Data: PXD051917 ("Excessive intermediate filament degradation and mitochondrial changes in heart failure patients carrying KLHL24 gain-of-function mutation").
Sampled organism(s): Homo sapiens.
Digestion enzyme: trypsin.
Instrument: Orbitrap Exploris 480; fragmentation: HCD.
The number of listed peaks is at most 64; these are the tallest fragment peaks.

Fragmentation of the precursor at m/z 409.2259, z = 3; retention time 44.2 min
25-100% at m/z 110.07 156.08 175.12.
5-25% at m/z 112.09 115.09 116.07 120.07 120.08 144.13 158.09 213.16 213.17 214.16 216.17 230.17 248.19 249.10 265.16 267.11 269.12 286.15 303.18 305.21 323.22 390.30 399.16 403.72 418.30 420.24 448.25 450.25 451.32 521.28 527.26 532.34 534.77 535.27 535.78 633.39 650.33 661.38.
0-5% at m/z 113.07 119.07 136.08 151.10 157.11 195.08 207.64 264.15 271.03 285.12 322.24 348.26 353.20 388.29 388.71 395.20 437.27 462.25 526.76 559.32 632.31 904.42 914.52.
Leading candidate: (tmtpro)-DREAFQR
Match confidence: 99%
Chemical formula: C46[13C]7H85N15[15N]2O16; Precursor mass error: +1.9 ppm; Bonds covered: 6 of 6; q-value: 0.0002; Taxon: Homo sapiens; Observed mass: 1224.656 Da; Order not shown by the fragments: none
Ions assigned:
112.09 → immonium R-17
120.08 → immonium F
157.11 → y1-18
158.09 → y1-17
175.12 → y1
286.15 → y2-17
303.18 → y2
305.21 → cleaved tag
353.20 → b3^2
388.71 → b4^2
395.20 → y6-17^2
403.72 → y6^2
420.24 → b1
450.25 → y3
462.25 → b5^2
521.28 → y4
559.32 → b2-17
632.31 → y5-18
650.33 → y5